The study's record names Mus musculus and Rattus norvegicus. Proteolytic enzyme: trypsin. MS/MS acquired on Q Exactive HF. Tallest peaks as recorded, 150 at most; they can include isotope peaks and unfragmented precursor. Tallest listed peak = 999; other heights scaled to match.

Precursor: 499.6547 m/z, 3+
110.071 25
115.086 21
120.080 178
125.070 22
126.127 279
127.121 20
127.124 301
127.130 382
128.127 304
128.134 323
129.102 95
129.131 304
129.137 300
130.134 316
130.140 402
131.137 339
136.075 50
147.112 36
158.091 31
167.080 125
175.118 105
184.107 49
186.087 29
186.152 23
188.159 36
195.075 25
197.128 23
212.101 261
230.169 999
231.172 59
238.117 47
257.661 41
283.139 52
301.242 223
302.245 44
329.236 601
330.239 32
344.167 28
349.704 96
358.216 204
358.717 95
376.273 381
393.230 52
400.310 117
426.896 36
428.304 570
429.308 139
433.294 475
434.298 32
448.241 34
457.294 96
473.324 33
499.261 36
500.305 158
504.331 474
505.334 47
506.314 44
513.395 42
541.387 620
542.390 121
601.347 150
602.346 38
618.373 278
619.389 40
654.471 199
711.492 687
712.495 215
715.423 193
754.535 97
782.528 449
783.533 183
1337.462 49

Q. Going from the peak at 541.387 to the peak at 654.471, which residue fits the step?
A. Gap of 113.084 observed, consistent with residue mass 113.084 for leucine or isoleucine (L/I).

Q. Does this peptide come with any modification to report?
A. Yes, it has a TMT 6/10/11-plex tag on the N-terminus and a TMT 6/10/11-plex tag on K11.

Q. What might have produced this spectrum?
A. [TMT6plex]-VVLLGAPNAGK[TMT6plex] (99%)

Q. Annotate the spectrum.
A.
| m/z | ion |
|---|---|
| 376.273 | y1 |
| 433.294 | y2 |
| 504.331 | y3 |
| 618.373 | y4 |
| 715.423 | y5 |
| 358.216 | y5++ |
| 329.236 | b1 |
| 428.304 | b2 |
| 541.387 | b3 |
| 654.471 | b4 |
| 711.492 | b5 |
| 782.528 | b6 |
| 601.347 | y4-NH3 |
| 349.704 | y5-NH3++ |
| 301.242 | a1 |
| 400.310 | a2 |
| 513.395 | a3 |
| 754.535 | a6 |
| 158.091 | int. NA-CO |
| 184.107 | int. PN-CO |
| 186.087 | int. NA |
| 212.101 | int. PN |
| 283.139 | int. APN |
| 230.169 | cleaved tag |
| 126.127 | tag reporter |
| 127.121 | tag reporter |
| 127.124 | tag reporter |
| 127.130 | tag reporter |
| 128.127 | tag reporter |
| 128.134 | tag reporter |
| 129.131 | tag reporter |
| 129.137 | tag reporter |
| 130.134 | tag reporter |
| 130.140 | tag reporter |
| 131.137 | tag reporter |
| 231.172 | cleaved tag M+1 |
| 302.245 | a1 M+1 |
| 330.239 | b1 M+1 |
| 358.717 | y5++ M+1 |
| 429.308 | b2 M+1 |
| 434.298 | y2 M+1 |
| 505.334 | y3 M+1 |
| 542.390 | b3 M+1 |
| 602.346 | y4-NH3 M+1 |
| 712.495 | b5 M+1 |
| 783.533 | b6 M+1 |

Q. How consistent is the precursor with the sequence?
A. The deviation from the calculated m/z of 499.6570 is -4.6 ppm.

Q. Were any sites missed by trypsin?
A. None present.